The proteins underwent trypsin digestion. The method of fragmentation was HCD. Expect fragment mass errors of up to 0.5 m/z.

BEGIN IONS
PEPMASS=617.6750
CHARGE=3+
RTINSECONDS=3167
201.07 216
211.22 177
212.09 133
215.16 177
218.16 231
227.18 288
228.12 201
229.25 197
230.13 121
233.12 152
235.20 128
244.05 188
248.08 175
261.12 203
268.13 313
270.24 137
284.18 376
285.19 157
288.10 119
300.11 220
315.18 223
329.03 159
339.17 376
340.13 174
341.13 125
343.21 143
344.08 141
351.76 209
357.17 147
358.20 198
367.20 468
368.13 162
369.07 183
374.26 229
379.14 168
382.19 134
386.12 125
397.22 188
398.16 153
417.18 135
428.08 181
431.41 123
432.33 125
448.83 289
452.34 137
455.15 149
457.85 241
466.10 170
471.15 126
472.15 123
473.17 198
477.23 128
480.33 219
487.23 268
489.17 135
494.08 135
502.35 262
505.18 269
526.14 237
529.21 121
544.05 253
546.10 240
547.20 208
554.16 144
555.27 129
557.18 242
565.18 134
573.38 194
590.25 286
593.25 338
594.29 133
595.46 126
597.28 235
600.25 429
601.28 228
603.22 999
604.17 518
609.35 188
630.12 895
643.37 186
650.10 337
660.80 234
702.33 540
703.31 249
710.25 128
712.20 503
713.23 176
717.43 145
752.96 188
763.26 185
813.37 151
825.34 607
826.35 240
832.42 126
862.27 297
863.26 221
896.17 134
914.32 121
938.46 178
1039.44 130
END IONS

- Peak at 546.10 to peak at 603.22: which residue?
  Observed difference: 57.12. Matching residue: glycine (G). Residue mass: 57.02.

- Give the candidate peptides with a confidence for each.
  LLPIGVPGELC[Carbamidomethyl]VGGDGVAK
Posterior probability: 99%

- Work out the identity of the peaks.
  218.16 -> y2 | 227.18 -> b2 | 374.26 -> y4 | 489.17 -> y5 | 546.10 -> y6 | 593.25 -> b6 | 594.29 -> b6 isotope | 603.22 -> y7 | 604.17 -> y7 isotope | 630.12 -> y13++ | 702.33 -> y8 | 703.31 -> y8 isotope | 862.27 -> y9

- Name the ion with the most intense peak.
  That peak, m/z 603.22, is y7: the last 7 residues (GGDGVAK), charge 1+.